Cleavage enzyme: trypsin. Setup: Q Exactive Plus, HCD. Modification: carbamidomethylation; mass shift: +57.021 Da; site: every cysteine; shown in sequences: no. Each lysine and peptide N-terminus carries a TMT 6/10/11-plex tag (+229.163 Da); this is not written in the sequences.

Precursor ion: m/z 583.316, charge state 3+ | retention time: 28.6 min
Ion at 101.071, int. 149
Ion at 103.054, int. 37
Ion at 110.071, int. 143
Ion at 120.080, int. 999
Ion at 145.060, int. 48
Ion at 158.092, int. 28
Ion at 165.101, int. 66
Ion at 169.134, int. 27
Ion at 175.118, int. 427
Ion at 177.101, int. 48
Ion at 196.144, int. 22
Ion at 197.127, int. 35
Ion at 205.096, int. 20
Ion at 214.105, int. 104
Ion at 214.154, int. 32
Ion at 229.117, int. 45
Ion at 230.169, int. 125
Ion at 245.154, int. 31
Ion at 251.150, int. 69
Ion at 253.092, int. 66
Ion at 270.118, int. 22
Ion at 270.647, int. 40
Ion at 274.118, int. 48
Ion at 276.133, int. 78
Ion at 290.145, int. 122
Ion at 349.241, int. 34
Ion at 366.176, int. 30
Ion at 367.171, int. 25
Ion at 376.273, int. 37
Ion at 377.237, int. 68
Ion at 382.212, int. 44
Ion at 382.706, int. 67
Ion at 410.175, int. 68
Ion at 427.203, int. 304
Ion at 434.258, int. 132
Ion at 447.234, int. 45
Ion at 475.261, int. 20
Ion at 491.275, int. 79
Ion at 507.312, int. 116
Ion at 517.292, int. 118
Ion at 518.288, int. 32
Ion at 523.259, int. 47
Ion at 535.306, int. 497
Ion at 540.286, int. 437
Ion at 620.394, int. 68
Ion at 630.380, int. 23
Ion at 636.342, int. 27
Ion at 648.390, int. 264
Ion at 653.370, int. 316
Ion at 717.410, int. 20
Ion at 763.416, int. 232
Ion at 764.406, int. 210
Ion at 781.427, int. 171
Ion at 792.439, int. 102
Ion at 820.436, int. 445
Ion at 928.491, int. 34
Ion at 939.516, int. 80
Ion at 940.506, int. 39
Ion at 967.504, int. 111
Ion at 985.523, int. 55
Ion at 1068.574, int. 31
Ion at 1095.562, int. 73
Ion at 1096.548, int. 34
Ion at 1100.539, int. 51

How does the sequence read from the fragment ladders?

The precursor is at m/z 583.316, its charge is 3+, and its neutral mass is 1746.926 Da.

Reading the y ions from the C-terminus, with water plus a proton (19.018) as the start:
y1 175.118: +156.100 = R
y2 290.145: +115.027 = D
y3 427.203: +137.058 = H
y4 540.286: +113.083 = L/I
y5 653.370: +113.084 = L/I
y6 781.427: +128.057 = Q
y7 928.491: +147.064 = F
y8 985.523: +57.032 = G
y9 1100.539: +115.016 = perhaps D
Gap between the last y ion and the whole peptide (MH+): 647.39 = a gap, left open

We read the b series from the N-terminus, starting from a proton (1.007):
b1 377.237: +376.230 = F with the terminal +229.16
b2 434.258: +57.021 = G
b3 535.306: +101.048 = T
b4 648.390: +113.084 = L/I
b5 763.416: +115.026 = perhaps D
b6 820.436: +57.020 = G
b7 967.504: +147.068 = F
b8 1095.562: +128.058 = Q

The steps fix FGTL[115.026 Da]GFQLLHDR, where a mass stands for residues that they leave open. L = Leu or Ile.

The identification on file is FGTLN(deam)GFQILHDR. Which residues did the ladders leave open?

115.026: N(deam), 115.027 by calculation
The peptide's calculated mass is 1746.926 Da.

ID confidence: 0.99
What each peak is:
imm Q 101.071
imm H 110.071
imm F 120.080
y(1)-17 158.092
y(1) 175.118
int(GF-28) 177.101
int(GF) 205.096
y(3)^2 214.105
int(LN(deam)) 229.117
tag ion 230.169
int(LH) 251.150
int(HD) 253.092
y(4)^2 270.647
int(FQ) 276.133
y(2) 290.145
a(1) 349.241
int(LHD) 366.176
b(1) 377.237
y(6)-18^2 382.212
y(6)-17^2 382.706
y(3)-17 410.175
y(3) 427.203
b(2) 434.258
a(3) 507.312
b(3)-18 517.292
y(4)-17 523.259
b(3) 535.306
y(4) 540.286
a(4) 620.394
b(4)-18 630.380
y(5)-17 636.342
b(4) 648.390
y(5) 653.370
b(5) 763.416
y(6)-17 764.406
y(6) 781.427
a(6) 792.439
b(6) 820.436
y(7) 928.491
b(7) 967.504
y(8) 985.523
b(8) 1095.562
y(9) 1100.539